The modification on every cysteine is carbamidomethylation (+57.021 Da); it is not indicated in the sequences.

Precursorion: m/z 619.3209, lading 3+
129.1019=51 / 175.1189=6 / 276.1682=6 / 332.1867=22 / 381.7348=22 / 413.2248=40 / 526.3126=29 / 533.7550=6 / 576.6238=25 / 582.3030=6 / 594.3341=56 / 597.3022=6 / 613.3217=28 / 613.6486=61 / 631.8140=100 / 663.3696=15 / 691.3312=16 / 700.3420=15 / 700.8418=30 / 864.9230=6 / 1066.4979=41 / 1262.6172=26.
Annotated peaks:
175.1189 y1
276.1682 y2
413.2248 y3
526.3126 y4
663.3696 y5
332.1867 y5++
1066.4979 y9
533.7550 y9++
1262.6172 y11
631.8140 y11++
700.3420 y12++
576.6238 y15+++
594.3341 b5
597.3022 b11++
691.3312 y12-H2O++
613.3217 parent-H2O+++
613.6486 parent-NH3+++
Assignment: KTQVHPVSSNDHIHTR
Conf.: confident, 99%
PTMs: none
Matched intensity: 81%
Backbone bonds with an ion: 9 of 15
From protein: Deoxyguanosinetriphosphate triphosphohydrolase-like protein (dgt, Q88L33)
Taxon: Pseudomonas putida
Neutral mass: 1854.941 Da

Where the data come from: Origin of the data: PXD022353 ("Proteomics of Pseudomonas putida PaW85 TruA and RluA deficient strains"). The sample was sourced from Pseudomonas putida KT2440. Sample conditions: strain: PaW85 (KT2440 isogenic); material: whole cells; genotype: truA deletion; medium: M9 glucose + casamino acids; time: mid-log phase. Proteins were subjected to digestion with trypsin. Data were collected on LTQ Orbitrap XL.